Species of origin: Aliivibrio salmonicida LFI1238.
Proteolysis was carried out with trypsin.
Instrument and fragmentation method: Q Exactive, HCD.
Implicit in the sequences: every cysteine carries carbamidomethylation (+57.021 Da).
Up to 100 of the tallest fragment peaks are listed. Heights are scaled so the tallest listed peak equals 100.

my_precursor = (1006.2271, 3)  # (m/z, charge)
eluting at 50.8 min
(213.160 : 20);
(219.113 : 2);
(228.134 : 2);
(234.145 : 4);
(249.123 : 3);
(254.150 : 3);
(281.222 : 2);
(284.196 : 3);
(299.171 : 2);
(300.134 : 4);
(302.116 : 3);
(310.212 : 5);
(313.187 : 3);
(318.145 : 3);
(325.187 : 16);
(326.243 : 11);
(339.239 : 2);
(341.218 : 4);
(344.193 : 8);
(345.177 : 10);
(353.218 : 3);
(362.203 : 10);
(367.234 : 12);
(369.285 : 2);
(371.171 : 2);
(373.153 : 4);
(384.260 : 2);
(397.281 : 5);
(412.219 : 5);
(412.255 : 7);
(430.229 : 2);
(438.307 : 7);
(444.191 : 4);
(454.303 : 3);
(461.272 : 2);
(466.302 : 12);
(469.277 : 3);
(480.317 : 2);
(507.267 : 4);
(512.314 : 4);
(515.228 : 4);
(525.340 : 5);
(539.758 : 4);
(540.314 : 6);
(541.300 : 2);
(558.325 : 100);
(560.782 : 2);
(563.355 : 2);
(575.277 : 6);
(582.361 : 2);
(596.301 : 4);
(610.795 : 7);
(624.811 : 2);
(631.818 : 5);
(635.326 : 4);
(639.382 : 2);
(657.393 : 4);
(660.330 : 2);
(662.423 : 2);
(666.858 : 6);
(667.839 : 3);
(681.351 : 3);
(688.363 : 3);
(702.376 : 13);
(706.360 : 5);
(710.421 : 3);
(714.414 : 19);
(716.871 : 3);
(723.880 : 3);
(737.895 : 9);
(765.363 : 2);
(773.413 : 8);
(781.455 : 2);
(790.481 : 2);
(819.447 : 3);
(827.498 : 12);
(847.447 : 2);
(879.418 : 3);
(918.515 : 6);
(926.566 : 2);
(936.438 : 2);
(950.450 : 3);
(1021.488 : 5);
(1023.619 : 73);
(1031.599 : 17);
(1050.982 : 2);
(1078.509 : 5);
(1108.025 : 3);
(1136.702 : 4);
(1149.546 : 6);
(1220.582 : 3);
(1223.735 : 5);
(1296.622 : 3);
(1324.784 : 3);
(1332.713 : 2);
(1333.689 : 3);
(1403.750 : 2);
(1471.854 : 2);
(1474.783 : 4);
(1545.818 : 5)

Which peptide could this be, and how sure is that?
VIIAGAGGAAHLPGM[Oxidation]AAAFTSIPVLGVPVQSK
Assignment confidence: almost certain, 99%
Runners-up: none close

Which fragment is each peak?
y5 = 558.325, y10 = 1023.619, b2 = 213.160, y7 = 714.414, b12 = 1031.599, int(PVQ) = 325.187, b16 2+ = 702.376, int(PVLG) = 367.234, y8 = 827.498, int(PVLGV) = 466.302, b3 = 326.243, y3 = 362.203, y3-NH3 = 345.177, b17 2+ = 737.895, b18 2+ = 773.413, y3-H2O = 344.193, b11 = 918.515, b15 2+ = 666.858, y5-H2O = 540.314, b6 = 525.340, b18 = 1545.818, int(IPV) = 310.212, y12 = 1223.735, int(PVQS) = 412.219, b4 = 397.281, y6 = 657.393, y11 = 1136.702, y2 = 234.145, b17 = 1474.783, int(PGM[Oxidation]AAA) = 515.228, int(PGM[Oxidation]A) = 373.153, y10 2+ = 512.314, int(PGM[Oxidation]AA) = 444.191, y13 = 1324.784, b5 = 454.303, int(PGM[Oxidation]) = 302.116, int(GVPV) = 353.218, int(IAGA) = 313.187, b9 = 710.421, int(GVP) = 254.150, int(FT) = 249.123, y4 = 461.272, b16 = 1403.750, b15 = 1332.713, y9 = 926.566, int(VQ) = 228.134, int(AF) = 219.113, b7 = 582.361, int(PVLGVP) = 563.355, b10 = 781.455, a4 = 369.285, y5-NH3 = 541.300, y14 = 1471.854, b8 = 639.382

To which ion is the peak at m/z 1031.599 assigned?
That peak, m/z 1031.599, is b12: the first 12 residues (VIIAGAGGAAHL), charge 1+.

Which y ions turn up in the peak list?
y2, y3, y4, y5, y6, y7, y8, y9, y10, y11, y12, y13 and y14.

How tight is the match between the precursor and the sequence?
Expected m/z 1006.2266; deviation +0.5 ppm.